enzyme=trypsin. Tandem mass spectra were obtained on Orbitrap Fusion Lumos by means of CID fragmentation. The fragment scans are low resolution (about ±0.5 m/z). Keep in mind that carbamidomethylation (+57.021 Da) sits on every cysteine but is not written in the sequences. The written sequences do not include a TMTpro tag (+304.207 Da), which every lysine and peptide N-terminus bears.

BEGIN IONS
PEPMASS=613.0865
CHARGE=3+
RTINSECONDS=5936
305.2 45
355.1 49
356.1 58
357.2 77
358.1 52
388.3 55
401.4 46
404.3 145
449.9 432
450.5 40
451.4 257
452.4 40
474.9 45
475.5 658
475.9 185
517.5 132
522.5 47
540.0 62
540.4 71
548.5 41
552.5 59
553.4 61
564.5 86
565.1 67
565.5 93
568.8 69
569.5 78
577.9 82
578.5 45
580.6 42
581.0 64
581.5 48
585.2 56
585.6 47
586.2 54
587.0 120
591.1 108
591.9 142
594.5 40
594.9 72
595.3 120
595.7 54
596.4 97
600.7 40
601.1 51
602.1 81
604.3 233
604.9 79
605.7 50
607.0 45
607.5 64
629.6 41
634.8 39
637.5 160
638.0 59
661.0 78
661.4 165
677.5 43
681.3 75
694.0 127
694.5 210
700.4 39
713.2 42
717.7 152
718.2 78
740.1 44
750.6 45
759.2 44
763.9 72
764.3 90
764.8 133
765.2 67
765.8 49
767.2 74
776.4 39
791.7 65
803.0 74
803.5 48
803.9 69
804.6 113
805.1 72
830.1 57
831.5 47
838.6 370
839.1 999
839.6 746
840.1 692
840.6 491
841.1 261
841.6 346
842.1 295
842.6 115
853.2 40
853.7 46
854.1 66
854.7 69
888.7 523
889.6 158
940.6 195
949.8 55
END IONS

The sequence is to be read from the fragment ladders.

Neutral precursor mass: 1836.238 Da, from m/z 613.0865 at charge 3+.

The y-ion series, read from the C-terminus, with a start of 19.018 (water plus a proton):
y1 451.4: +432.4 = K(+304.21)
y2 564.5: +113.1 = L/I
y3 677.5: +113.0 = L/I
y? 791.7: +114.2 = tentatively N, or G + G
y? 888.7: +97.0 = P
The whole peptide (MH+) lies 948.5 above the last y ion, matching a stretch that the mass alone does not identify

Series: b; read from: N-terminus; start: a proton (1.007):
b1 404.3: +403.3 = V with the terminal +304.21
b2 517.5: +113.2 = L/I
b3 949.8: +432.3 = K(+304.21)

That gives VLKP{114.2}LLK; these steps do not settle the rest. Any L could be I.

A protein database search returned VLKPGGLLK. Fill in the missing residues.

The gap of 114.2 is GG, calculated 114.043.
Its calculated mass is 1836.238 Da, and the precursor gives 1836.238.

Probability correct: 99%
Identified fragments:
| m/z | ion |
|---|---|
| 451.4 | y1 |
| 564.5 | y2 |
| 677.5 | y3 |
| 791.7 | y5 |
| 888.7 | y6 |
| 661.4 | y7^2+ |
| 717.7 | y8^2+ |
| 404.3 | b1 |
| 517.5 | b2 |
| 949.8 | b3 |
| 475.5 | b3^2+ |
| 637.5 | b7^2+ |
| 694.0 | b8^2+ |
| 452.4 | y1 isotope |
| 889.6 | y6 isotope |